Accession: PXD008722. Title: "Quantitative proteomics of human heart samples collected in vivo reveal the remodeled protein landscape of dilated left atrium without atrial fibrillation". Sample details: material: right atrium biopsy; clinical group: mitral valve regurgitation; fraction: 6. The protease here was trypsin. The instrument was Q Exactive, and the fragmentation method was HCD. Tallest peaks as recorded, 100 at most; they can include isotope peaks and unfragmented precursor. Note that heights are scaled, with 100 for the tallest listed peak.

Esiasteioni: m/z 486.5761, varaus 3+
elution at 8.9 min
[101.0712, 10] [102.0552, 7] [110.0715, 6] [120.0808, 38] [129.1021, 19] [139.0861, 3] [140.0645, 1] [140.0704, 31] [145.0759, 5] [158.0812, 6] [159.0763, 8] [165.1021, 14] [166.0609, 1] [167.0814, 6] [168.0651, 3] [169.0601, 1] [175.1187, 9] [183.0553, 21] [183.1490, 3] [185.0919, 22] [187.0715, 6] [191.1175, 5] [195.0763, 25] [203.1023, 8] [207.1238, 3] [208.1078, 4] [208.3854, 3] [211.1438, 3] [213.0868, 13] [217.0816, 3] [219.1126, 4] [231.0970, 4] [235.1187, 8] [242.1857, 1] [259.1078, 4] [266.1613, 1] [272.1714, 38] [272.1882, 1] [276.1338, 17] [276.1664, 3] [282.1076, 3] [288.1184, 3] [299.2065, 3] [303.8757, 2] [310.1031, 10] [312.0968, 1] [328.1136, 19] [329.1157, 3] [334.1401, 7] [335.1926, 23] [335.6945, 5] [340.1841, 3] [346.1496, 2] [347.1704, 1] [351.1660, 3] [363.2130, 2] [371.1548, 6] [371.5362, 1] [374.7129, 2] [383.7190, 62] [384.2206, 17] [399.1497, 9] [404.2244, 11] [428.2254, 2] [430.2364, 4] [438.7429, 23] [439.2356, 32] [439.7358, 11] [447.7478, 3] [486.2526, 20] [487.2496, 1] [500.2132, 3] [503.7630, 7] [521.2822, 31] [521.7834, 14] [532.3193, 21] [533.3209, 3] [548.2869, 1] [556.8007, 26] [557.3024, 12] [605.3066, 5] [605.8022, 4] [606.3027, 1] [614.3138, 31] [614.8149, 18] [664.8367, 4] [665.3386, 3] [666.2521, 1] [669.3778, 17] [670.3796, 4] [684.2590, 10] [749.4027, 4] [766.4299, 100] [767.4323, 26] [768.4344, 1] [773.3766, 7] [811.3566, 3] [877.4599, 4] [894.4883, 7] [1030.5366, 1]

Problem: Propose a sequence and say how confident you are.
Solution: ETDAFQPHKQTR, almost certain

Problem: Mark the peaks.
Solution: y1 (175.1187); y2 (276.1664); y3 (404.2244); y4 (532.3193); y5 (669.3778); y5++ (335.1926); y6 (766.4299); y6++ (383.7190); y7 (894.4883); y7++ (447.7478); y8++ (521.2822); y9++ (556.8007); y9+++ (371.5362); y10++ (614.3138); y11++ (664.8367); b2 (231.0970); y6-NH3 (749.4027); y6-H2O++ (374.7129); y7-NH3 (877.4599); y7-H2O++ (438.7429); y7-NH3++ (439.2356); y9-NH3++ (548.2869); y10-H2O++ (605.3066); b2-H2O (213.0868); b3-H2O (328.1136); b4-H2O (399.1497); a1 (102.0552); a2 (203.1023); internal DA-CO (159.0763); internal DA (187.0715); internal AF-CO (191.1175); internal PH-CO (207.1238); internal TD (217.0816); internal AF (219.1126); internal PH (235.1187); internal HK (266.1613); internal FQ (276.1338); internal TDA (288.1184); internal DAF (334.1401); internal AFQ (347.1704); internal PHK (363.2130); imm. Q (101.0712); imm. H (110.0715); imm. F (120.0808); b3-H2O isotope (329.1157); y5++ isotope (335.6945); y6++ isotope (384.2206); y7-NH3++ isotope (439.7358); y8++ isotope (521.7834); y4 isotope (533.3209); y9++ isotope (557.3024); y10++ isotope (614.8149); y11++ isotope (665.3386); y5 isotope (670.3796); y6 isotope (767.4323); y6 2nd isotope (768.4344)